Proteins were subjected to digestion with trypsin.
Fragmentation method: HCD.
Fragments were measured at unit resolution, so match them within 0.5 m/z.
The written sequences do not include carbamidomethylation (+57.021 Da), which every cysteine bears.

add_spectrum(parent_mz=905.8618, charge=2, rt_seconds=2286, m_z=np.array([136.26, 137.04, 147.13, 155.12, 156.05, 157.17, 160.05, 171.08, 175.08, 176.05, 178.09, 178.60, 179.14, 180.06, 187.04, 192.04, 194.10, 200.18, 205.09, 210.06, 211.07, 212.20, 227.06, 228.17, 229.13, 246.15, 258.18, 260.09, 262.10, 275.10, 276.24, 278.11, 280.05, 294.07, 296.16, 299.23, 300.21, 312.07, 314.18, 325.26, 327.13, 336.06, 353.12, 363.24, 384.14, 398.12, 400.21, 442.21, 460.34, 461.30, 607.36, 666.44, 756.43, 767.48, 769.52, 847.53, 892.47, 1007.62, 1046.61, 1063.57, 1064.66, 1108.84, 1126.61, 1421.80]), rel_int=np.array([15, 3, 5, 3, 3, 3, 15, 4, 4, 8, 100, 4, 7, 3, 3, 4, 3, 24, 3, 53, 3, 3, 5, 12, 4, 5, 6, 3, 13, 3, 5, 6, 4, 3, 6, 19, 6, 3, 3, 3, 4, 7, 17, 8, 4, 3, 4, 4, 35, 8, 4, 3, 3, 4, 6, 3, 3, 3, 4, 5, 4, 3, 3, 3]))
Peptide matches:
1) YYGGCM[Oxidation]GNGNNFPSEK [99%]
Matched intensity: 23% | Cleavages seen: 9 of 15 | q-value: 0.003 | Precursor neutral mass: 1809.709 Da | Residues whose order the peaks leave open: G4-M6, G7-N8, G9-N11
Fragment ions: 147.13 is y1, 258.18 is y2-H2O, 276.24 is y2, 299.23 is a2, 327.13 is b2, 363.24 is y3, 384.14 is b3, 442.21 is y4-H2O, 460.34 is y4, 461.30 is y4 isotope, 607.36 is y5, 892.47 is y8, 1046.61 is y10-NH3, 1063.57 is y10, 1064.66 is y10 isotope